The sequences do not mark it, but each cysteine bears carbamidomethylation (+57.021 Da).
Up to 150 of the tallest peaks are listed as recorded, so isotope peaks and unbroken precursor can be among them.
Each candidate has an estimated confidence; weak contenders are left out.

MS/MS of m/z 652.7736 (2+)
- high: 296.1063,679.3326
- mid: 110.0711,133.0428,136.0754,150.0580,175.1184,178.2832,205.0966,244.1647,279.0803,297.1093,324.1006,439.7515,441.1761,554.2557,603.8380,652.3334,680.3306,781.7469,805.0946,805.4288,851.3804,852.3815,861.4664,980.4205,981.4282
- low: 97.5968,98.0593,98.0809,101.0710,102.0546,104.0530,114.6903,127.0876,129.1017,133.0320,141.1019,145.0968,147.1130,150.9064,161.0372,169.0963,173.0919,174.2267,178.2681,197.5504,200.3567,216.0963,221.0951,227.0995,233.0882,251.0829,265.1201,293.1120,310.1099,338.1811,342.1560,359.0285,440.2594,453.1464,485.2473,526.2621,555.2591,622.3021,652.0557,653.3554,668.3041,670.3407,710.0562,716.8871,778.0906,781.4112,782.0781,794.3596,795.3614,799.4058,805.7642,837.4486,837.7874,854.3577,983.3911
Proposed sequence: SSEHINEGETAM (90%)
Theoretical neutral mass: 1303.5350 Da | Intensity explained: 14% | Bond coverage: 7 of 11 | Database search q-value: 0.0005 | Source protein: Basigin (BSG, P35613) | Residues: 228-239 | Taxon: Homo sapiens | Specificity: one end was not made by the enzyme | Stretches of unproven order: S1-H4, E7-G8
What each peak is: y1 (150.0580) | y2 (221.0951) | b4 (441.1761) | b5 (554.2557) | b6 (668.3041) | b8 (854.3577) | b9 (983.3911) | a5 (526.2621) | imm(E) (102.0546) | imm(M) (104.0530) | imm(H) (110.0711) | b5 isotope (555.2591)

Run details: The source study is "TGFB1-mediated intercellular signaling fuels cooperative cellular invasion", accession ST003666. The specimen is from Homo sapiens. Sample conditions: material: conditioned medium; strain: follower subpopulation. The digest was prepared with trypsin. Fragment spectra were generated by HCD and measured on Thermo Orbitrap Fusion Lumos Tribrid.